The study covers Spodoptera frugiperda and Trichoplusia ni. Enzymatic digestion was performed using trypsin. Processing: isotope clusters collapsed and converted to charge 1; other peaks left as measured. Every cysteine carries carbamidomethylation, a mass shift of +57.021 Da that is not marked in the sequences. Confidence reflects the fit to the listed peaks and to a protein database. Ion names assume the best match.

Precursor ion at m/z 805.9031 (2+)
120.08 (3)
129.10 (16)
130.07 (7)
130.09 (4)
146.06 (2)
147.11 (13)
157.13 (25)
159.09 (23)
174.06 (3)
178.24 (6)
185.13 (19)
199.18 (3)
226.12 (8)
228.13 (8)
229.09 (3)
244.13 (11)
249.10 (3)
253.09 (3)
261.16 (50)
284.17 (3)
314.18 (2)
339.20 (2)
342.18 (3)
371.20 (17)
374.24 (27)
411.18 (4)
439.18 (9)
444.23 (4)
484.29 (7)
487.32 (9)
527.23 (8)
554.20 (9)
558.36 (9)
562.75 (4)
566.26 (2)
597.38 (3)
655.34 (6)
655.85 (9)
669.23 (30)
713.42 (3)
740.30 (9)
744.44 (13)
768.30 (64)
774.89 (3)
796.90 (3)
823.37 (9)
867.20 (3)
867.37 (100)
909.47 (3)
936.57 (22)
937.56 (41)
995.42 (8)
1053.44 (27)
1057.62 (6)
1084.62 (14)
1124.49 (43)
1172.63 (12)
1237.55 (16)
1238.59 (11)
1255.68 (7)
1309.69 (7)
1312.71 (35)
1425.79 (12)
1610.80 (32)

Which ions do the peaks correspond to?
b7 867.37
b6 768.30
y2 261.16
b9 1124.49
prec 1610.80
b5 669.23
y3 374.24
b8 1053.44
AI-CO internal 157.13
imm W 159.09
AI internal 185.13
y1-H2O 129.10
y1 147.11
y6 744.44
y10 1172.63
y2-NH3 244.13
a6 740.30
b4 554.20
y5 558.36
y4 487.32
b3 439.18
b8^2 527.23
IN internal 228.13
y11 1309.69
WAII internal 484.29
y11^2 655.34
y9 1057.62
y1-NH3 130.09
b9^2 562.75
a3 411.18
b1 174.06
HD internal 253.09
prec-H2O^2 796.90
a1 146.06

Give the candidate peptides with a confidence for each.
* (+42.01)-MQHDDVVWAIINK [firm, 99%]

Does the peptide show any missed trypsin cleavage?
Zero missed sites.